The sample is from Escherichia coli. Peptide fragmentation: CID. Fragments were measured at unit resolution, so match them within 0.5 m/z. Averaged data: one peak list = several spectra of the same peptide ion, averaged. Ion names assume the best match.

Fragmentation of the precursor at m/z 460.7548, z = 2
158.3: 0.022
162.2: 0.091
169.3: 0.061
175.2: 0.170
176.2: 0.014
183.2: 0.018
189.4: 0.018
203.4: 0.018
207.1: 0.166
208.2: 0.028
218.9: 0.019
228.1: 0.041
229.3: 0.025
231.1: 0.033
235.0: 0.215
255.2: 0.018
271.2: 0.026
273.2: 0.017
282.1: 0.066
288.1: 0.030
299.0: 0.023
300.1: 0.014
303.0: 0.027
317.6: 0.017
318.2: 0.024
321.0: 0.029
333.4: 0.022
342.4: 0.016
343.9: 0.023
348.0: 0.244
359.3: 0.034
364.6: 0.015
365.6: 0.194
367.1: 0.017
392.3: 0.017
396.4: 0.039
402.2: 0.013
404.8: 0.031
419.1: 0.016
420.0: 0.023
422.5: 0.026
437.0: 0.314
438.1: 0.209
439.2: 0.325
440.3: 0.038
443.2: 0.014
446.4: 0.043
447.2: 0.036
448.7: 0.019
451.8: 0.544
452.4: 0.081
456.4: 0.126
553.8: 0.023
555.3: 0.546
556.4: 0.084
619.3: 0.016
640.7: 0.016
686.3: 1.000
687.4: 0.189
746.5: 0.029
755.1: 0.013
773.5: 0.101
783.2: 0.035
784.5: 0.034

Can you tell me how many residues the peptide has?
It contains 8 residues.

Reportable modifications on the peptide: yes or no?
None.

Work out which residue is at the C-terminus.
R, arginine.

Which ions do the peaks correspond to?
y1 +R 175.2; y2 +I 288.1; y3 +A 359.3; y4 +P 456.4; y5 +V 555.3; y6 +M 686.3; y6++ 343.9; y7 +S 773.5; b2 +FS 235.0; b7 746.5; y2-NH3 271.2; b3-H2O 348.0; a2 207.1; parent-H2O++ 451.8; y5 iso1 556.4; y6 iso1 687.4

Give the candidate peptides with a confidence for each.
- FSMVPAIR [99%]

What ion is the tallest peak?
The identity of the m/z 686.3 peak is y6: the last 6 residues (MVPAIR), charge 1+.

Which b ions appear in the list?
b2 and b7.

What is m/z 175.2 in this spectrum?
Peak at m/z 175.2, assigned y1: the last residue (R), charge 1+.